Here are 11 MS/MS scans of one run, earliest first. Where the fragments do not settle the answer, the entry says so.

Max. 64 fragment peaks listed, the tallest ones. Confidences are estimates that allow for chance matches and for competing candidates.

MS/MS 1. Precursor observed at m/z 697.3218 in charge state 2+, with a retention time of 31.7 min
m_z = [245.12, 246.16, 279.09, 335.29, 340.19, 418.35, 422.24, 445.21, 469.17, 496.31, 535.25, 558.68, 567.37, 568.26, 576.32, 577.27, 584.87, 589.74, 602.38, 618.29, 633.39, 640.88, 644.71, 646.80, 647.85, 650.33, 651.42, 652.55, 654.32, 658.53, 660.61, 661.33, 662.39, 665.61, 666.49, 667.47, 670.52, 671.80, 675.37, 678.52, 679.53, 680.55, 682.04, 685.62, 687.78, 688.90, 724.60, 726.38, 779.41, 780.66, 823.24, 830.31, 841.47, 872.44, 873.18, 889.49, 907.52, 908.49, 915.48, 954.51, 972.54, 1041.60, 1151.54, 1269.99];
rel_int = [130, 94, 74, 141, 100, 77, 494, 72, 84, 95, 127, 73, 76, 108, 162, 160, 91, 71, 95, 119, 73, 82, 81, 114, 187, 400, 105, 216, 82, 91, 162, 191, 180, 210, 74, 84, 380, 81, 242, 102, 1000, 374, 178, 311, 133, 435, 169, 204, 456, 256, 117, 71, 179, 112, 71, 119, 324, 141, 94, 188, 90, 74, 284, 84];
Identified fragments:
y4	422.24
y7	779.41
y6	650.33
y8	907.52
y10	1151.54
b6-H2O	726.38
b8-H2O	954.51
y10++	576.32
y3	335.29
y8 13C	908.49
y5	535.25
y8-H2O	889.49
y6 13C	651.42
b3-H2O	340.19
b8	972.54
b4-H2O	469.17
y10-H2O++	567.37
b9-H2O	1041.60
y8-H2O++	445.21
First choice: EIN[Deamidated]EQEDLSTSK
Match probability: 0.95
Mods: deamidation on N3
Calculated mass: 1392.6256 Da
Stretches of unproven order: E1-I2, N3-E4, T10-K12

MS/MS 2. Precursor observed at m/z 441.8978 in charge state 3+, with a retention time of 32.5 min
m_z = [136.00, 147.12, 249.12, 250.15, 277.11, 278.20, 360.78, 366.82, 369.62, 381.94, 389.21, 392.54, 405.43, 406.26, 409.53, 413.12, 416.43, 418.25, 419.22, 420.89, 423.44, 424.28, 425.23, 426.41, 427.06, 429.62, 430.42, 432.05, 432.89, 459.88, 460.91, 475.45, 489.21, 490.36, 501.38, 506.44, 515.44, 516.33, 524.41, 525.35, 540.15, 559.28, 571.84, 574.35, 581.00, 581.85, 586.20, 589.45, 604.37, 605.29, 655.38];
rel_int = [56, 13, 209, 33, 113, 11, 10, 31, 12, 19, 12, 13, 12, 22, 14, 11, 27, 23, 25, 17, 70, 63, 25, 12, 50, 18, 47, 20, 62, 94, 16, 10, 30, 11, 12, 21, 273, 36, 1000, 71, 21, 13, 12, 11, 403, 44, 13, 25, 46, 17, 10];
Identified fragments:
y9++	524.41
y10++	581.00
y9-H2O++	515.44
a2	249.12
b2	277.11
y8++	459.88
y5	604.37
y6++	366.82
y4	489.21
y7++	416.43
b10++	589.45
b7++	418.25
b3	406.26
y5 13C	605.29
y4 13C	490.36
First choice: YLESVKN[Deamidated]NIDK
Match probability: 0.75
Other possibilities: YLESVKNN[Deamidated]IDK 0.20
These differ only in where the modification sits.

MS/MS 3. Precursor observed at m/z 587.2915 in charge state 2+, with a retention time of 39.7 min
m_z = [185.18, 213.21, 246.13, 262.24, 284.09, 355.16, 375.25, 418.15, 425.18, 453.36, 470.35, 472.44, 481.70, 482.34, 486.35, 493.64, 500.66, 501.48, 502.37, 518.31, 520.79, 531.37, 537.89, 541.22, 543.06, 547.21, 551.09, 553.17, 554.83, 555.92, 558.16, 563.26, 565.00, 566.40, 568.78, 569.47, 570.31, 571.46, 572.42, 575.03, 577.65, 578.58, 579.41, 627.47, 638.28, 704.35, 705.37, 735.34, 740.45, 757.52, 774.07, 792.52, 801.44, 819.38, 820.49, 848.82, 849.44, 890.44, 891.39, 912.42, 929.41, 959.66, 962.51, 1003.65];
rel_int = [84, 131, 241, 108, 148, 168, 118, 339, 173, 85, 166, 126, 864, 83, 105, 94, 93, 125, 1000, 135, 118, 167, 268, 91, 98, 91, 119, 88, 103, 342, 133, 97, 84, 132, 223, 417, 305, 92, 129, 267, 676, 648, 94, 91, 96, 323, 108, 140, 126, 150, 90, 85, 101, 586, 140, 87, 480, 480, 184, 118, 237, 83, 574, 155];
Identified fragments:
y9++	502.37
y7	819.38
y8	890.44
y6	704.35
y8 13C	891.39
b4	355.16
b5	470.35
y9	1003.65
y7 13C	820.49
y4	518.31
y3	375.25
y6 13C	705.37
b7-H2O	638.28
First choice: GILADGEE[Methyl]AER
Match probability: 0.80
Other possibilities: GILADGEEAE[Methyl]R 0.10
These differ only in where the modification sits.

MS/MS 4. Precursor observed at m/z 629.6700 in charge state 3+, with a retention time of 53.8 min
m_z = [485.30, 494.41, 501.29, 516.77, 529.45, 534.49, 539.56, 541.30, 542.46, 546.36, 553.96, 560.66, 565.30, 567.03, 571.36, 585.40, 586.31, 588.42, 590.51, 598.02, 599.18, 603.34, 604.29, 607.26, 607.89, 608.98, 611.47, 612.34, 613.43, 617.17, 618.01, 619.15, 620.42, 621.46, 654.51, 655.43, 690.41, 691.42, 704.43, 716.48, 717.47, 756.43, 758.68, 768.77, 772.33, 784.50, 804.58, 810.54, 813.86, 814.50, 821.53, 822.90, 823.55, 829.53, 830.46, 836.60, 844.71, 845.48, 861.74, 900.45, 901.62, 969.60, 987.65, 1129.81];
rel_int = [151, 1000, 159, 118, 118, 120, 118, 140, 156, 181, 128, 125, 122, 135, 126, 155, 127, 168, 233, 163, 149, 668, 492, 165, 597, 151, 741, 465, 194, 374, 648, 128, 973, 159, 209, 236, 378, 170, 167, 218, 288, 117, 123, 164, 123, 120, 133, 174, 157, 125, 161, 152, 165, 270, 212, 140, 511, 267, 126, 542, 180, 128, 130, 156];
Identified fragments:
y9++	494.41
y5	603.34
b8	900.45
y6	690.41
b7	829.53
b8 13C	901.62
y6 13C	691.42
y5-H2O or a5	585.40
y15++	822.90
b4	485.30
y9	987.65
y14++	758.68
First choice: LEELKESAPSLSAE[Methyl]ELK
Match probability: 0.45
Other possibilities: LEELKESAPSLSAEE[Methyl]LK 0.45
These differ only in where the modification sits.

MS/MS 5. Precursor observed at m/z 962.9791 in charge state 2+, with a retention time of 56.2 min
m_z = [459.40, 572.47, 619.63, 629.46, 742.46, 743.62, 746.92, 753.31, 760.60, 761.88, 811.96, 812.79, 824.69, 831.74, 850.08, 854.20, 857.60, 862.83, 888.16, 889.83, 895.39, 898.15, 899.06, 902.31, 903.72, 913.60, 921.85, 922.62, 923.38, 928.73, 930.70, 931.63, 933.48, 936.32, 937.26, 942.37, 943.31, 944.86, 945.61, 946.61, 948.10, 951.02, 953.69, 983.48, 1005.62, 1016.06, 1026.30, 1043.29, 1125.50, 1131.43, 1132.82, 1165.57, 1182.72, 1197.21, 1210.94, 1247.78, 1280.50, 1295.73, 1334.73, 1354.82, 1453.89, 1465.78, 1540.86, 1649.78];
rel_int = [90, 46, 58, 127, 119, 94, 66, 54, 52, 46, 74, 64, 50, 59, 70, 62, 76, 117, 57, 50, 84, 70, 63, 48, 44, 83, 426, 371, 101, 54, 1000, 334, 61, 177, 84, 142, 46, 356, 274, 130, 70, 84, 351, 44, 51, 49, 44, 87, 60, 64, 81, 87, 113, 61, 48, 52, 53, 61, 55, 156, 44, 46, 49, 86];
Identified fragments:
prec-H2O++	953.69
y6	629.46
y7	742.46
y15++	862.83
b10	1182.72
y4	459.40
b10-NH3	1165.57
b15	1649.78
y10	1132.82
y8	857.60
y14++	811.96
y16++	898.15
b11	1295.73
b12-H2O	1334.73
y11	1247.78
b8-H2O	902.31
y5	572.47
b13	1465.78
First choice: EATNNM[Oxidation]DKFDLGIALQK picked at isotope +1
Match probability: 0.99
Mods: oxidation on M6
Calculated mass: 1922.9408 Da
Stretches of unproven order: N4-M6, K8-F9, A14-L15, Q16-K17

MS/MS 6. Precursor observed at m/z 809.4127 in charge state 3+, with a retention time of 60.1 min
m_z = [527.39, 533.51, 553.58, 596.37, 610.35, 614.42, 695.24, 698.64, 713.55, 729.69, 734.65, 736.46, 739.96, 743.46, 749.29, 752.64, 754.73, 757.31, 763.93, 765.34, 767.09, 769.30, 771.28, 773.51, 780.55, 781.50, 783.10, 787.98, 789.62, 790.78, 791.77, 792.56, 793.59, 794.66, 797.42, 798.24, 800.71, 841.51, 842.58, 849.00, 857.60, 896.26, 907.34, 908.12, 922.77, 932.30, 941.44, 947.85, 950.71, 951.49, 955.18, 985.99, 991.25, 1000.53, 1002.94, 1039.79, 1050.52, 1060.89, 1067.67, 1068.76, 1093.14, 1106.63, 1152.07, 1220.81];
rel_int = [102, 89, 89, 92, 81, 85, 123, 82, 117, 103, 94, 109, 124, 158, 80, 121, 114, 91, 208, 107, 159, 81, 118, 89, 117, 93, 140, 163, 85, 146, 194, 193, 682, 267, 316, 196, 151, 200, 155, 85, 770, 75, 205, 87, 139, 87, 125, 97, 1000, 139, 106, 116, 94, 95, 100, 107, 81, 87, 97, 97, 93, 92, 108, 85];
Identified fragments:
y19++	950.71
y17++	857.60
y15++	793.59
b10 or b18++	841.51
b22++	1039.79
b6	527.39
y22++	1093.14
b7	614.42
First choice: GLADAVSVGAPAAQNN[Deamidated]M[Oxidation]PVILADSK
Match probability: 0.40
Other possibilities: GLADAVSVGAPAAQN[Deamidated]NM[Oxidation]PVILADSK 0.35; GLADAVSVGAPAAQ[Deamidated]NNM[Oxidation]PVILADSK 0.10
These differ only in where the modification sits.

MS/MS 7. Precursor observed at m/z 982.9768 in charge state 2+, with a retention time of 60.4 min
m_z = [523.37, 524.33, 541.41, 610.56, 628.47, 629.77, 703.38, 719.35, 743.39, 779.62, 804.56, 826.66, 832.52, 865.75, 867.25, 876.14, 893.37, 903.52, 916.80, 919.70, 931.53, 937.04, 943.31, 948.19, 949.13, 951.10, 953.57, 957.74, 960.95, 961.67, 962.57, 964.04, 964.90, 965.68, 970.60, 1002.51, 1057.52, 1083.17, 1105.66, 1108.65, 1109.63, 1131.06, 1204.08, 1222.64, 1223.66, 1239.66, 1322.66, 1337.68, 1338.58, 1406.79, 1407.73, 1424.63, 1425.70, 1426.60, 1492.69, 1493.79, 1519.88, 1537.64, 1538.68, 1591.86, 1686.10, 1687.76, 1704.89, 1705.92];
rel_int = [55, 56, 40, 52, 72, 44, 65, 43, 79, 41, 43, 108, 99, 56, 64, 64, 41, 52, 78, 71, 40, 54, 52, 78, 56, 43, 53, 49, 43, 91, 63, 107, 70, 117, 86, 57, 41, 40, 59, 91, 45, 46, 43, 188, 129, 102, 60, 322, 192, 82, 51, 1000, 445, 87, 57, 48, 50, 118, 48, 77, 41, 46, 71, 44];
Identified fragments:
y12	1424.63
y12 13C	1425.70
y11	1337.68
y11 13C	1338.58
y10	1222.64
y10 13C	1223.66
y13	1537.64
y14++	826.66
y7	832.52
y9	1108.65
y8	961.67
y12-H2O	1406.79
b7	743.39
b14	1591.86
b6	628.47
b15	1704.89
y6	703.38
y15++	876.14
y8 13C	962.57
a10	1105.66
b13	1492.69
b5-NH3	524.33
b5-H2O	523.37
b6-H2O	610.56
y13 13C	1538.68
b13 13C	1493.79
y9 13C	1109.63
b15 13C	1705.92
b5	541.41
First choice: LTVNISN[Deamidated]NFEEDDVINK
Match probability: 0.85
Other possibilities: LTVNISNN[Deamidated]FEEDDVINK 0.10
These differ only in where the modification sits.
Mods: deamidation on N7
Calculated mass: 1963.9375 Da
Stretches of unproven order: L1-T2, N16-K17

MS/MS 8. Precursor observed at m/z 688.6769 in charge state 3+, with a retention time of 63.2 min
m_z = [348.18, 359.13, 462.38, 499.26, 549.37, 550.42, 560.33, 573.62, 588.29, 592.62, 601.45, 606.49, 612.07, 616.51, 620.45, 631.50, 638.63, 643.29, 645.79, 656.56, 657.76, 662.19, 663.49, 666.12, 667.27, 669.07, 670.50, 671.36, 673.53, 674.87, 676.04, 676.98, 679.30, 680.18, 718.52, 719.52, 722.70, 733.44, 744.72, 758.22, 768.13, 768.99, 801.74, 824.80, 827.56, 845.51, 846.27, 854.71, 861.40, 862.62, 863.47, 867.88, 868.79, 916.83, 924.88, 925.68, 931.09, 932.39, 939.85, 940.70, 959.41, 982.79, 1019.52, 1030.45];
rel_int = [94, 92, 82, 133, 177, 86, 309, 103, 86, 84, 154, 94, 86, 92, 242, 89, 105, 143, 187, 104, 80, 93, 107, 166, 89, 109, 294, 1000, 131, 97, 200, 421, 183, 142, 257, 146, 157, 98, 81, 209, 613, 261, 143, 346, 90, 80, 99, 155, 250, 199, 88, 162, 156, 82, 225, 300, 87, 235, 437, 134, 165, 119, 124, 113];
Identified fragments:
y18++	939.85
y6	620.45
b15++	758.22
y12++	645.79
y5	549.37
b13++	666.12
b19++	959.41
b14++	722.70
y16++	854.71
b12++	601.45
b16++	801.74
y7	733.44
y5 13C	550.42
y4	462.38
First choice: GQGIM[Oxidation]EAAEKAVELASSNNK picked at isotope +1
Match probability: 0.70

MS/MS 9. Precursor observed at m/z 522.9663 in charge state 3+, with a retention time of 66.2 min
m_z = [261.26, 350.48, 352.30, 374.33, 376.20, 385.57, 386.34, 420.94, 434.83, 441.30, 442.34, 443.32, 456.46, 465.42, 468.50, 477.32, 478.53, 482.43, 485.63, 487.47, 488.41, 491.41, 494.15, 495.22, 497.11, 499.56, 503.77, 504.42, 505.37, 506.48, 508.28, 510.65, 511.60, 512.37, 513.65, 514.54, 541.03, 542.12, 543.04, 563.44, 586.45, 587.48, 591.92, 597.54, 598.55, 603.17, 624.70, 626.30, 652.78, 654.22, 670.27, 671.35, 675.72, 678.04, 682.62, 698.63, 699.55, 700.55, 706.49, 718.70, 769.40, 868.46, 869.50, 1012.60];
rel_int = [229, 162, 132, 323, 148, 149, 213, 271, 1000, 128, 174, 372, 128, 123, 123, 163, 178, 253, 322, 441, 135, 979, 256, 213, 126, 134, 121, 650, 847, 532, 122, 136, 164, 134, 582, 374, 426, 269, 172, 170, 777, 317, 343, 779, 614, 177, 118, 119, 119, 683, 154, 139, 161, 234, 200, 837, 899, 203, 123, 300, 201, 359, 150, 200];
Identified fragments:
b8++	434.83
b9++	491.41
y7	699.55
b11++	597.54
y6	586.45
b12++	654.22
y5	487.47
b10++	541.03
b8	868.46
y4	374.33
y10++	485.63
y6 13C	587.48
b9-H2O++	482.43
y3	261.26
y7 13C	700.55
b7	769.40
b13++	682.62
y7++	350.48
b8 13C	869.50
b7++	385.57
b7-H2O++	376.20
y5 13C	488.41
b4-H2O	508.28
First choice: E[Methyl]RPEAGDVIVLLGGK
Match probability: 0.30
Other possibilities: ERPE[Methyl]AGDVIVLLGGK 0.30; ERPEAGD[Methyl]VIVLLGGK 0.20
These differ only in where the modification sits.

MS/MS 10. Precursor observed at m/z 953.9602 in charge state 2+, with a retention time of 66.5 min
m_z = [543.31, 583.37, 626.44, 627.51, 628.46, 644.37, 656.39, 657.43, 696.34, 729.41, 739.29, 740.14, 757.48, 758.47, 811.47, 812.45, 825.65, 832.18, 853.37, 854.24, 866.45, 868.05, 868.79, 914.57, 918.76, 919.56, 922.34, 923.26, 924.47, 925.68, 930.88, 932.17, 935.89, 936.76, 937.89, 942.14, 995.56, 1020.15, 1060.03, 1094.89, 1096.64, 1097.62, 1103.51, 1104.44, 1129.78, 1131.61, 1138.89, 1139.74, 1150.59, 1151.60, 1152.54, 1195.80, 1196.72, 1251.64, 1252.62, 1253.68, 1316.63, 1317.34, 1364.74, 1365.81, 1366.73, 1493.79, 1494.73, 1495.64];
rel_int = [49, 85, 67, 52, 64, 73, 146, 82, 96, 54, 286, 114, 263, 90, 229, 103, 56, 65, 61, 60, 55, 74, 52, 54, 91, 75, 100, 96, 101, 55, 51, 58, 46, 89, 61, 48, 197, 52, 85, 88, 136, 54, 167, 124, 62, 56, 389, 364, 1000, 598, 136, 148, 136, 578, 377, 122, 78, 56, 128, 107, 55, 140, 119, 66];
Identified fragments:
y10	1150.59
y10 13C	1151.60
y11	1251.64
y11 13C	1252.62
b7	757.48
y7	811.47
b6	656.39
y13	1493.79
b10	1096.64
y12	1364.74
y13 13C	1494.73
y12 13C	1365.81
y7 13C	812.45
y8	924.47
y6	696.34
y16++	918.76
b7 13C	758.47
b6 13C	657.43
y11++	626.44
a6	628.46
y15++	825.65
a7	729.41
b10 13C	1097.62
b5	543.31
First choice: AWGVEITPELN[Deamidated]SIM[Oxidation]DSK
Match probability: 0.98
Mods: deamidation on N11 and oxidation on M14
Calculated mass: 1905.9030 Da
Stretches of unproven order: G3-V4, P8-E9, S12-K17

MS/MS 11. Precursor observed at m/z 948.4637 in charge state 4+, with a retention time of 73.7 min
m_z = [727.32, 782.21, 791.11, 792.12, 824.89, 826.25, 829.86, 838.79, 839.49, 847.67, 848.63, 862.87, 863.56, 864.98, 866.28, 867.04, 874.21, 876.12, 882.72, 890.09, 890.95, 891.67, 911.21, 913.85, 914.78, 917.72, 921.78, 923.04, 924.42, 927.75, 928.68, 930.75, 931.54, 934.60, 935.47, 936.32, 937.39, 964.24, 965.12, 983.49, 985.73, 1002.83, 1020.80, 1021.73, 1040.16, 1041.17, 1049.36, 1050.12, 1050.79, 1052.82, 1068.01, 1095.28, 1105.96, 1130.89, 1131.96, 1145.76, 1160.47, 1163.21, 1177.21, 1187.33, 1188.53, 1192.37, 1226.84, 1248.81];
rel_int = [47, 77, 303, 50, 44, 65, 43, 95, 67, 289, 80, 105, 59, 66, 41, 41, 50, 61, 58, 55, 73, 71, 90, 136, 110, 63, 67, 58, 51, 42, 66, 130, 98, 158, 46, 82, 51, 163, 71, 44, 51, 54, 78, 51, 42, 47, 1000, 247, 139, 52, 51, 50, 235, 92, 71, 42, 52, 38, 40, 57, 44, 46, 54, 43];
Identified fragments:
y19++	1049.36
b15++	791.11
b16++	847.67
y20++	1105.96
y17++	964.24
y15++	862.87
y7	863.56
First choice: ITTEAAHGYSSYGNQIGLTTGQVAEVYDENFVAKR picked at isotope +1
Match probability: 0.55
Other possibilities: ITTEAAHGYSSYGN[Deamidated]QIGLTTGQVAEVYDENFVAKR 0.20; ITTEAAHGYSSYGNQIGLTTGQVAEVYDEN[Deamidated]FVAKR 0.10
Either deamidation, or the instrument picked a heavier isotope.

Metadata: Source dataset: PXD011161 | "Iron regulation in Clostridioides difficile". The sample originates from Clostridioides difficile 050-P50-2011. The sample: material: cells (cytoplasmic proteome); genotype: wild type; treatment: low iron; dose: 0.2 µM iron; time: exponential growth phase; medium: Clostridium difficile minimal medium (CDMM). The digestion used trypsin. Fragment spectra were generated by CID and measured on LTQ Orbitrap Elite. Low-resolution MS/MS; allow 0.5 m/z on fragment masses.